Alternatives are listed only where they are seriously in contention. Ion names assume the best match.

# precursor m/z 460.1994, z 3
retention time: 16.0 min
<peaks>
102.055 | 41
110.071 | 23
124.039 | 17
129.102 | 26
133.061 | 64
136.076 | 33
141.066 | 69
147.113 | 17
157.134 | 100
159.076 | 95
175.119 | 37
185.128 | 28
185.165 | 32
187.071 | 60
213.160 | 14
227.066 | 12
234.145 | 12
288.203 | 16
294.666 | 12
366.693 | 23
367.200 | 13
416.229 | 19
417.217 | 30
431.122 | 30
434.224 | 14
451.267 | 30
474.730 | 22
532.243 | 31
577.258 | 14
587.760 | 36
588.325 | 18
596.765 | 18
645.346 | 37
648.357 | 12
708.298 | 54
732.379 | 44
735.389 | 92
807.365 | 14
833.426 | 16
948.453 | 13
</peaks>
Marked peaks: 159.076 -> a2, 187.071 -> b2, 732.379 -> y6, 102.055 -> immonium E, 645.346 -> y5, 175.119 -> y1, 587.760 -> y10-H2O 2+, 136.076 -> immonium Y, 532.243 -> y9 2+, 417.217 -> y7 2+, 451.267 -> y3, 110.071 -> immonium H, 366.693 -> y6 2+, 474.730 -> y8 2+, 596.765 -> y10 2+, 588.325 -> y4, 288.203 -> y2, 833.426 -> y7, 948.453 -> y8, 294.666 -> y4 2+
ID: GEEDDTSGHYLR
ID confidence: 0.99
Next best: none found
Chemical formula: C56H83N17O24
Explained intensity: 49%
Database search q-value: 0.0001

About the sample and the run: The digesting enzyme was trypsin. Acquisition details: instrument Orbitrap Exploris 480, fragmentation HCD.